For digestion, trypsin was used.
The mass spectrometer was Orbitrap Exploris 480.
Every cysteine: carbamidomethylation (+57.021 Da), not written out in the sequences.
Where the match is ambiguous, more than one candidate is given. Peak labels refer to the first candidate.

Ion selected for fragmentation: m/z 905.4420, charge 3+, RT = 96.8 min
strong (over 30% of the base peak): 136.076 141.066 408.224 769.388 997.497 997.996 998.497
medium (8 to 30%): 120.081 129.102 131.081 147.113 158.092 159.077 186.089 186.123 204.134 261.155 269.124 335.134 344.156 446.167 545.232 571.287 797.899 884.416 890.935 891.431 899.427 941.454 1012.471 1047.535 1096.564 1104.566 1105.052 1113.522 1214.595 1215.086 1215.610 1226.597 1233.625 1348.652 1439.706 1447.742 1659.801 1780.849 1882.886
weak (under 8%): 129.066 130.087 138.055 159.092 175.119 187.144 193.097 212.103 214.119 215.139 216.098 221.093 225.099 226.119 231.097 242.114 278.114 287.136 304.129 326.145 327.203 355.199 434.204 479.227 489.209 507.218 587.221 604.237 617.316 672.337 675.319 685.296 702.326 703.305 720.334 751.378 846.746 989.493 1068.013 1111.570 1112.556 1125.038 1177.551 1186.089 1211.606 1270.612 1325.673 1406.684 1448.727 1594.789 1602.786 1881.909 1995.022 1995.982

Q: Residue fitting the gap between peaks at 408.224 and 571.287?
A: The interval measures 163.063 and matches tyrosine (Y), residue mass 163.063.

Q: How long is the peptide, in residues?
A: It has 25 residues.

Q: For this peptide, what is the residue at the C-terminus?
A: Lysine [K].

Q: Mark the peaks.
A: 147.113 = y1 +K, 204.134 = y2 +G, 261.155 = y3 +G, 131.081 = y3(2+), 408.224 = y4 +F, 571.287 = y5 +Y, 672.337 = y6 +T, 769.388 = y7 +P, 884.416 = y8 +D, 997.497 = y9 +L, 1096.564 = y10 +V, 1233.625 = y11 +H, 617.316 = y11(2+), 1348.652 = y12 +D, 1594.789 = y14 +FV, 797.899 = y14(2+), 1780.849 = y16 +GE, 890.935 = y16(2+), 1881.909 = y17 +T, 941.454 = y17(2+), 997.996 = y18(2+) +L, 1047.535 = y19(2+) +V, 1186.089 = y21(2+) +YN, 1214.595 = y22(2+) +G, 159.077 = b2 +GT, 287.136 = b3 +Q, 344.156 = b4 +G, 507.218 = b5 +Y, 720.334 = b7 +NV, 129.102 = y1-H2O, 130.087 = y1-NH3, 186.123 = y2-H2O, 751.378 = y7-H2O, 1215.610 = y11-H2O, 141.066 = b2-H2O, 269.124 = b3-H2O, 326.145 = b4-H2O, 489.209 = b5-H2O, 604.237 = b6-NH3, 702.326 = b7-H2O, 703.305 = b7-NH3, 479.227 = a5, 158.092 = internal QG-CO, 186.089 = internal QG, 187.144 = internal LT-CO, 193.097 = internal GY-CO, 214.119 = internal NV, 215.139 = internal LT, 221.093 = internal GY, 278.114 = internal YN, 327.203 = internal NVL, 335.134 = internal GYN, 434.204 = internal GYNV, 120.081 = immonium F, 136.076 = immonium Y, 891.431 = y16(2+) 13C, 998.497 = y18(2+) 13C, 1215.086 = y22(2+) 13C

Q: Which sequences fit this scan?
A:
* GTQGYNVLTGEFVDHVLDPTYFGGK [99%]

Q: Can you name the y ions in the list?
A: y1, y2, y3, y4, y5, y6, y7, y8, y9, y10, y11, y12, y14, y16, y17, y18, y19, y21 and y22.

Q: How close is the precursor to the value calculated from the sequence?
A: With a calculated m/z of 905.4414, the error comes to +0.7 ppm.